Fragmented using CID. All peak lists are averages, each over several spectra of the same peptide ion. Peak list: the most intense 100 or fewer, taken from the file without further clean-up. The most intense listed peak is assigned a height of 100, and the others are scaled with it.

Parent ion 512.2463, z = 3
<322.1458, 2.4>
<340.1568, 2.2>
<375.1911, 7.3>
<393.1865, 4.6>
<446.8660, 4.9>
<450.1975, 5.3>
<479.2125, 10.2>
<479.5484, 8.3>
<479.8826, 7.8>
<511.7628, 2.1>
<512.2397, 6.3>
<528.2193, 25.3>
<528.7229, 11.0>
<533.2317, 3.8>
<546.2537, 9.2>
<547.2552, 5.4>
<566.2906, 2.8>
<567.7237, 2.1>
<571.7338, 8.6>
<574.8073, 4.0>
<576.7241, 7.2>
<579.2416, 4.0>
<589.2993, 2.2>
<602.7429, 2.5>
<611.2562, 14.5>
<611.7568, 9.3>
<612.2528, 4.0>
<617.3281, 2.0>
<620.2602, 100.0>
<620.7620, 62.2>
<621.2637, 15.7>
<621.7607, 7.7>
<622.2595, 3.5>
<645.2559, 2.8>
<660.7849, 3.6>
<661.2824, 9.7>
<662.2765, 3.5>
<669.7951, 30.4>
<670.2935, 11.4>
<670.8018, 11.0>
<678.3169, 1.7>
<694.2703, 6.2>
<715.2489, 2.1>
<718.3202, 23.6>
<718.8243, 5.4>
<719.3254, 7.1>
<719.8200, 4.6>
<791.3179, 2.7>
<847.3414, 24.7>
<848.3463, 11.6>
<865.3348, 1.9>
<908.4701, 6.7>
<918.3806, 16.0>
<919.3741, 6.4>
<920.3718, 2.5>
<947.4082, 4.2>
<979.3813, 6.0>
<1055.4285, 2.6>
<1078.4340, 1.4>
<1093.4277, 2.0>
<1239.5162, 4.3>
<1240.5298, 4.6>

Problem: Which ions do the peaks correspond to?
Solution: 375.1911 [y4] | 546.2537 [y7] | 661.2824 [y8] | 847.3414 [y10] | 918.3806 [y11] | 1055.4285 [y12] | 528.2193 [y12(2+)] | 571.7338 [y13(2+)] | 1239.5162 [y14] | 620.2602 [y14(2+)] | 669.7951 [y15(2+)] | 446.8660 [y15(3+)] | 718.3202 [y16(2+)] | 479.2125 [y16(3+)] | 617.3281 [b6] | 611.2562 [y14-H2O(2+)] | 660.7849 [y15-H2O(2+)] | 512.2397 [parent(3+)] | 322.1458 [int. PSH] | 393.1865 [int. PSHA] | 450.1975 [int. PSHAG] | 579.2416 [int. PSHAGE] | 589.2993 [int. PVPSHA] | 479.5484 [y16(3+) iso1] | 479.8826 [y16(3+) iso2] | 528.7229 [y12(2+) iso1] | 547.2552 [y7 iso1] | 611.7568 [y14-H2O(2+) iso1] | 612.2528 [y14-H2O(2+) iso2] | 620.7620 [y14(2+) iso1] | 621.2637 [y14(2+) iso2] | 621.7607 [y14(2+) iso3] | 662.2765 [y8 iso1] | 670.2935 [y15(2+) iso1] | 670.8018 [y15(2+) iso2] | 718.8243 [y16(2+) iso1] | 719.3254 [y16(2+) iso2] | 719.8200 [y16(2+) iso3] | 848.3463 [y10 iso1] | 919.3741 [y11 iso1] | 920.3718 [y11 iso2] | 1240.5298 [y14 iso1]

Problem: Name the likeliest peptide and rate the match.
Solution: VPVPSHAGEDGGGGGNK, probability 99%